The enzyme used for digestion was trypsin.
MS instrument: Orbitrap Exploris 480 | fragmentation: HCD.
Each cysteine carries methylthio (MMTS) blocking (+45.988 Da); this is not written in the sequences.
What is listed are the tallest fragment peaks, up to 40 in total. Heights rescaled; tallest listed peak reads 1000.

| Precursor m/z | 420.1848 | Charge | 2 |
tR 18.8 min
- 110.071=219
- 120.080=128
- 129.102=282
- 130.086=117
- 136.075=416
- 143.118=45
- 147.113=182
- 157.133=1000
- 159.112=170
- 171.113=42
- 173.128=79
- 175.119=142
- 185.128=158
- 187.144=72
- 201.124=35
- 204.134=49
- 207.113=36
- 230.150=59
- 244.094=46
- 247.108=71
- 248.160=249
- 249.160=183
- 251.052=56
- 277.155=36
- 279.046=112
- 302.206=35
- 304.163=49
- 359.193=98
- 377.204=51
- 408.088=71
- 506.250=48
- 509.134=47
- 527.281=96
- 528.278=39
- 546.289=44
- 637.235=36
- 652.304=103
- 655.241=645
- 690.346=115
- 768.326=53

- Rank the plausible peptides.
  * AICEETK (99%)

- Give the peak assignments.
  157.13 (a2) | 655.24 (y5) | 129.10 (y1-H2O) | 248.16 (y2) | 147.11 (y1) | 185.13 (b2) | 130.09 (y1-NH3) | 279.05 (int(CE)) | 359.19 (y3-H2O) | 408.09 (int(CEE)) | 230.15 (y2-H2O) | 251.05 (int(CE-CO)) | 768.33 (y6) | 377.20 (y3) | 506.25 (y4) | 509.13 (int(CEET)) | 637.24 (y5-H2O)

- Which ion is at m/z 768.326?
  It is y6 at m/z 768.326: the last 6 residues (ICEETK), charge 1+.

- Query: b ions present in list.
  b2.